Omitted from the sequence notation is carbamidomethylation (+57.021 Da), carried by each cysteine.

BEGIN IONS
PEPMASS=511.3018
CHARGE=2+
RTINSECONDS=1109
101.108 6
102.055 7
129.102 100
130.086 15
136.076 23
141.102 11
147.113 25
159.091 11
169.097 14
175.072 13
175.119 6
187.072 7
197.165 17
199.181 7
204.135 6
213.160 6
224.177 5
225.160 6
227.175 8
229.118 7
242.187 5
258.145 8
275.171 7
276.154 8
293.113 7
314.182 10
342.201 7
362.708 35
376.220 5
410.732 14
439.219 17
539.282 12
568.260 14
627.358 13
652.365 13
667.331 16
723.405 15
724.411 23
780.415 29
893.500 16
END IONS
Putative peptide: KLIVEYEK
Match probability: 0.99
Mods: none | Formula: C48H80N10O14 | Error: +3.4 ppm | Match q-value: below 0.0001 | Organism: Chlamydomonas reinhardtii | Observed mass: 1020.589 Da
Explained peaks: 147.11 [y1+], 276.15 [y2+], 439.22 [y3+], 568.26 [y4+], 667.33 [y5+], 780.42 [y6+], 893.50 [y7+], 242.19 [b2+], 129.10 [y1-H2O+], 130.09 [y1-NH3+], 258.15 [y2-H2O+], 224.18 [b2-H2O+], 225.16 [b2-NH3+], 101.11 [a1+], 342.20 [IVE internal], 102.06 [E immonium], 136.08 [Y immonium]

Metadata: Sample origin: Chlamydomonas reinhardtii. The study asks how different transition zone proteins control the protein composition of cilia in Chlamydomonas reinhardtii. Cilia were isolated from wild type and three transition zone mutants (tctn1, cep290, nphp4) and profiled by label-free proteomics. Sample conditions: strain: 21gr (CC-1690, mt+); genotype: wild type; material: cilia. The digestion used trypsin. Data were collected with HCD fragmentation on Q Exactive HF.